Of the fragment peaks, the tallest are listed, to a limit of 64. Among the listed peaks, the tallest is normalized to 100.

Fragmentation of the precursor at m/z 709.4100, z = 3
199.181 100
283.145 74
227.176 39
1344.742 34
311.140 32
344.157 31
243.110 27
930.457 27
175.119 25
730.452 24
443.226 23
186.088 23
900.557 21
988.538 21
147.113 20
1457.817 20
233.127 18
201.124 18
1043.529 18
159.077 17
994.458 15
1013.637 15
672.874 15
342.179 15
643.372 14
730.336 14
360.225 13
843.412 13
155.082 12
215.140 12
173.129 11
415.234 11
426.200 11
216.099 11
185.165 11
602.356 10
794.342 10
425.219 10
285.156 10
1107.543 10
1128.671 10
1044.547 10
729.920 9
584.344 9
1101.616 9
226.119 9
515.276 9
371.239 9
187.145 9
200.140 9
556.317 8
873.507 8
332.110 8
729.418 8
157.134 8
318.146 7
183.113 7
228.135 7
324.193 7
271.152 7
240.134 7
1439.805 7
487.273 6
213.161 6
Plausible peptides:
  ILTGGQVISEDLGIKLENVK (confident, 99%)
Modified residues: none; Elemental formula: C94H164N24O31; Calculated mass: 2125.1994 Da; Precursor error: +4.1 ppm; Explained intensity: 43%; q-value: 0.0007; From protein: Chaperonin GroEL (groEL, A0A0K2G9S5); Peptide ends: one end was not made by the enzyme
Ions assigned:
199.181 100 = a2
283.145 74 = ?
227.176 39 = b2
1344.742 34 = y12
311.140 32 = ?
344.157 31 = int(TGGQ)
243.110 27 = int(GGQ)
930.457 27 = ?
175.119 25 = ?
730.452 24 = y6
443.226 23 = ?
186.088 23 = ?
900.557 21 = y8
988.538 21 = ?
147.113 20 = y1
1457.817 20 = y13
233.127 18 = ?
201.124 18 = ?
1043.529 18 = ?
159.077 17 = ?
994.458 15 = ?
1013.637 15 = y9
672.874 15 = y12(2+)
342.179 15 = int(GGQV)
643.372 14 = ?
730.336 14 = ?
360.225 13 = y3
843.412 13 = ?
155.082 12 = ?
215.140 12 = ?
173.129 11 = ?
415.234 11 = ?
426.200 11 = ?
216.099 11 = int(TGG)
185.165 11 = ?
602.356 10 = y5
794.342 10 = ?
425.219 10 = ?
285.156 10 = int(GQV)
1107.543 10 = ?
1128.671 10 = y10
1044.547 10 = ?
729.920 9 = y13(2+) 13C
584.344 9 = y5-H2O
1101.616 9 = ?
226.119 9 = ?
515.276 9 = ?
371.239 9 = ?
187.145 9 = ?
200.140 9 = ?
556.317 8 = ?
873.507 8 = ?
332.110 8 = int(SED)
729.418 8 = y13(2+)
157.134 8 = ?
318.146 7 = ?
183.113 7 = ?
228.135 7 = ?
324.193 7 = ?
271.152 7 = ?
240.134 7 = ?
1439.805 7 = y13-H2O
487.273 6 = ?
213.161 6 = ?

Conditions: The sample derives from Nitrospira moscoviensis. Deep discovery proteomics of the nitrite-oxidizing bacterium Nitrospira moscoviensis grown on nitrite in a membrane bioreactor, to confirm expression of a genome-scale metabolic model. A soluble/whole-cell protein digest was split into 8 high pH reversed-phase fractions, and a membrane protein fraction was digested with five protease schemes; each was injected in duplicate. Conditions of this sample: strain: M-1; genome: NZ_CP011801.1; material: cells; medium: NOB mineral salts medium with nitrite; setting: membrane bioreactor, steady state; extract: membrane protein fraction (DDM solubilised). Digestion was done with trypsin. Data acquired on Q Exactive.